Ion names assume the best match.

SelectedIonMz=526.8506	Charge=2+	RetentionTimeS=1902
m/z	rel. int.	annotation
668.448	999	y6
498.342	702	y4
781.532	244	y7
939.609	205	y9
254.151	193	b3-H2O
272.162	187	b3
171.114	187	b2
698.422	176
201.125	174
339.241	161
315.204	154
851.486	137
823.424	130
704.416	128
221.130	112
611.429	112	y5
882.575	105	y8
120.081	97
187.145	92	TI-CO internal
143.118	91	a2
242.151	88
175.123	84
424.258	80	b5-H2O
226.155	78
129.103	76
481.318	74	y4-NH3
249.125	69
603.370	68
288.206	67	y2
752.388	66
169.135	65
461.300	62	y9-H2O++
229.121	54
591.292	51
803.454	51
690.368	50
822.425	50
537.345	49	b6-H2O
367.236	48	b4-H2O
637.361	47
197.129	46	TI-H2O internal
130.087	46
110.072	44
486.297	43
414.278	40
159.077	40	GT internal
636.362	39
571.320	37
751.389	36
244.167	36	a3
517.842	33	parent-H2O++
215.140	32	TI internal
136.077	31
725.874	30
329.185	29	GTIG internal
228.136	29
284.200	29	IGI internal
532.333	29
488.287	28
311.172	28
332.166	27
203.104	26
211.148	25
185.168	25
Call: LGTIGIPILR (high, 99%)
PTMs: none
Error: +10.7 ppm
Share of listed intensity explained: 58%
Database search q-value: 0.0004
Precursor neutral mass: 1051.687 Da
Residues whose order the peaks leave open: P7-I8, L9-R10

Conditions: The sample was sourced from Acididesulfobacillus acetoxydans. Sample conditions: strain: DSM 29876; material: cells; medium: anoxic basal medium with glycerol and yeast extract; time: mid-exponential phase; treatment: nitrate as electron acceptor (20 mM nitrate). The proteins had been digested by trypsin. The fragmentation method was HCD, and the measurements were made on Orbitrap Exploris 480.